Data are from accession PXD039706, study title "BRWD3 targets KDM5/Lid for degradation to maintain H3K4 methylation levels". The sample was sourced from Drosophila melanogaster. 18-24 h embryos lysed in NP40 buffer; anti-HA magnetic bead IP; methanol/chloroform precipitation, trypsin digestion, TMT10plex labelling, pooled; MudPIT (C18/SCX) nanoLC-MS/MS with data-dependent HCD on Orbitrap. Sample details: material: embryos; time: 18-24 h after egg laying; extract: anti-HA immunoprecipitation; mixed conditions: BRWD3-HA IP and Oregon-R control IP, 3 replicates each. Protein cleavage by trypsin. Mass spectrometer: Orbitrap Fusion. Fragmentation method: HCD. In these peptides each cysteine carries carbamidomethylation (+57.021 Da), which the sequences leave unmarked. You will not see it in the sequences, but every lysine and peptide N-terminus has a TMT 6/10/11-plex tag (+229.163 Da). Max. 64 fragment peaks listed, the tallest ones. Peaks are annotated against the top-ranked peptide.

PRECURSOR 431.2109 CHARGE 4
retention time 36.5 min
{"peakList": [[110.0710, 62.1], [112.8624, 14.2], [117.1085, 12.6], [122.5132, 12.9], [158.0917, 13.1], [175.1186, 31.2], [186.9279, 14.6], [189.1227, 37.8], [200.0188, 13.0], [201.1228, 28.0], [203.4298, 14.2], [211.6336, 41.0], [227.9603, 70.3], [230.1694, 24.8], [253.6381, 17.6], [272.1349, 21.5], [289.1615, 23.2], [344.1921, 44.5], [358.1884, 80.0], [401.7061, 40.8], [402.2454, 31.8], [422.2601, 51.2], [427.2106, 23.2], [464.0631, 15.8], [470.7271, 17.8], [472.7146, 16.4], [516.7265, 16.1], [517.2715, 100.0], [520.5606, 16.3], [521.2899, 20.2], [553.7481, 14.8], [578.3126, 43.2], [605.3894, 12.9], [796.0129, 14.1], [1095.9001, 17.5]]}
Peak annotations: none made
Rank 1: none found